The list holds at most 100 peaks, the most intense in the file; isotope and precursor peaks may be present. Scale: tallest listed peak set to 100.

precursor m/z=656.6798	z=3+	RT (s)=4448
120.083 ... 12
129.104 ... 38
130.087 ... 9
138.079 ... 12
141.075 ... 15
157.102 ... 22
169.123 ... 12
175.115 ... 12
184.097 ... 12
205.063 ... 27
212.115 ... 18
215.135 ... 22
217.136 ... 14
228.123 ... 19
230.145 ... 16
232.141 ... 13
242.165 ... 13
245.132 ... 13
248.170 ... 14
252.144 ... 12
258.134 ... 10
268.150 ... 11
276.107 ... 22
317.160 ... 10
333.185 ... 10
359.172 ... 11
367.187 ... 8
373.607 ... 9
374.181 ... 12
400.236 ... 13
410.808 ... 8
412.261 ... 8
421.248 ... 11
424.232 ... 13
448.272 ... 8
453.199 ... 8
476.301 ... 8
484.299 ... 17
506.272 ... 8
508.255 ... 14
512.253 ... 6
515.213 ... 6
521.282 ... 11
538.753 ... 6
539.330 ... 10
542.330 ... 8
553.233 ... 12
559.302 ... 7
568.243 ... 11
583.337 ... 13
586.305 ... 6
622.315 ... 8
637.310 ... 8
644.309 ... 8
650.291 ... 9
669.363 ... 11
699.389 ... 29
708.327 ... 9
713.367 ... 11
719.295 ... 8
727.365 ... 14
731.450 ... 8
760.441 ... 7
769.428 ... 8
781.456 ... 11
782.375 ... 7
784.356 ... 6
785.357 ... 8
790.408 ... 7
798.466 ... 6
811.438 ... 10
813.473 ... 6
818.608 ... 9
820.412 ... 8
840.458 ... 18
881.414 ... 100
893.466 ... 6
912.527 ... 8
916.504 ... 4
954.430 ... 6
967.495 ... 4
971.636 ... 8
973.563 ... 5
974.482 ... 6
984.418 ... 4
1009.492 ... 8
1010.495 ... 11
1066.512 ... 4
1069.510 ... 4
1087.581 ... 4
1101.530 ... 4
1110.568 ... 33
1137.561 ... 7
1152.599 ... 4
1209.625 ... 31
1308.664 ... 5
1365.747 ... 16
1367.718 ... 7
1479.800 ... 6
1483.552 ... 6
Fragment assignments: 120.083 (immonium F) | 205.063 (b2+) | 232.141 (y2+) | 508.255 (y4+) | 784.356 (y6+) | 840.458 (b9-H2O+) | 881.414 (y7+) | 1009.492 (y8+) | 1110.568 (y9+) | 1209.625 (y10+)
Possible peptides:
1. M[Oxidation]GALTIGVVTKPFEFEGR, strong
PTMs: oxidation on M1
Formula: C89H142N22O26S
Theoretical neutral mass: 1967.0186 Da
Bond coverage: 8 of 17
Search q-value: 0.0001
Species: Corynebacterium glutamicum

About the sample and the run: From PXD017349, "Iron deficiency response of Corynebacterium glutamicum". Biological source: Corynebacterium glutamicum ATCC 13032. Experimental condition: strain: ATCC 13032; genotype: wild type; material: cells; medium: glucose minimal medium; time: late exponential phase; treatment: regular iron; dose: 36 µM iron. The protein sample was treated with trypsin for digestion. Spectra were acquired on TripleTOF 6600.